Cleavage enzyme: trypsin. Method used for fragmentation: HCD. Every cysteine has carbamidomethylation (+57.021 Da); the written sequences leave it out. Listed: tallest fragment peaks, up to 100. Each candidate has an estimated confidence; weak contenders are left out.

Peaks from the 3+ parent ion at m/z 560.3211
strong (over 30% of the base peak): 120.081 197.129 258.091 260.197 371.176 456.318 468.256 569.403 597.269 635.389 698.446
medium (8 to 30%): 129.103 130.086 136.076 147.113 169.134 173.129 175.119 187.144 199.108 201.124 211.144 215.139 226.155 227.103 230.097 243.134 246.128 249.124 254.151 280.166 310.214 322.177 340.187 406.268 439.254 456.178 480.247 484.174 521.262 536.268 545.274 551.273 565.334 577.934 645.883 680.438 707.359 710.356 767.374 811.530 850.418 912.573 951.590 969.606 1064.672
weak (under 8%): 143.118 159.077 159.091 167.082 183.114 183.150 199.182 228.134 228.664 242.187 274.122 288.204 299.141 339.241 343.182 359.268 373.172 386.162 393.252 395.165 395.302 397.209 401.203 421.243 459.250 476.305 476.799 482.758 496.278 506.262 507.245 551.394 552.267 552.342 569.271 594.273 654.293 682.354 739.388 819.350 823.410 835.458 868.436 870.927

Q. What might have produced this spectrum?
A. PCIPELGTIELPVIK (almost certain)

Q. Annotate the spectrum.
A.
ion	m/z
y1-H2O	129.103
y1-NH3	130.086
y1	147.113
internal GT	159.077
internal PV-CO	169.134
internal IP-CO	183.150
internal TI-CO	187.144
internal PV	197.129
internal PE-CO	199.108
internal IP	211.144
internal TI	215.139
internal PE	227.103
y4^2	228.664
a2	230.097
y2-H2O	242.187
internal EL	243.134
internal CI-CO	246.128
b2	258.091
y2	260.197
internal CI	274.122
internal LPV	310.214
internal IPE-H2O	322.177
internal IPE	340.187
a3	343.182
y3	359.268
b3	371.176
internal PELG	397.209
internal ELGT	401.203
y7^2	406.268
internal ELPV	439.254
y4	456.318
y5	569.403
b5	597.269
y12-H2O^2	645.883
y6-H2O	680.438
y6	698.446
b6	710.356
b7	767.374
y7	811.530
b8-H2O	850.418
y8	912.573
y9-H2O	951.590
y9	969.606
y10-H2O	1064.672

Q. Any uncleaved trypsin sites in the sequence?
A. None present.